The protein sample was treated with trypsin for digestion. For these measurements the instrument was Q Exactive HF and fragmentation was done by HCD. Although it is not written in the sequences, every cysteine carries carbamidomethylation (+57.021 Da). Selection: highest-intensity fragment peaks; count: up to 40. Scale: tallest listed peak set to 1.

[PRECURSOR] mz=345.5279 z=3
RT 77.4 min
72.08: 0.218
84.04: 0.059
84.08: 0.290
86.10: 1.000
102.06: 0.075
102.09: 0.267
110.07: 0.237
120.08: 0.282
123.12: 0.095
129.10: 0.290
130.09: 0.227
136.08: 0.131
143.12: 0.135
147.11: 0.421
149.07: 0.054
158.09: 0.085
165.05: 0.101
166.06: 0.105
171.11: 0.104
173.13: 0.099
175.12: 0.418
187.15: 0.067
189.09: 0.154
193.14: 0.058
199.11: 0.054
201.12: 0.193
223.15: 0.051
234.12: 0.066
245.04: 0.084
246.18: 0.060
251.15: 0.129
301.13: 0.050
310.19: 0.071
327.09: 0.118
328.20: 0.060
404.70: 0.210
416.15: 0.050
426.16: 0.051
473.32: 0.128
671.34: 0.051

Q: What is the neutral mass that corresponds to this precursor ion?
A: 1033.562 Da [(m/z − 1.00728) × 3].

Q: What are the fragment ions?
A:
147.11: y1 +K
246.18: y2 +V
671.34: y5 +YDF
404.70: y6^2+ +H
129.10: y1-18
130.09: y1-17
223.15: internal IH-28
251.15: internal IH
301.13: internal HY
426.16: internal YDF
72.08: immonium V
84.08: immonium K-17
86.10: immonium L/I
110.07: immonium H
120.08: immonium F
136.08: immonium Y

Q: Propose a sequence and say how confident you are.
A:
1. LIHYDFVK	0.98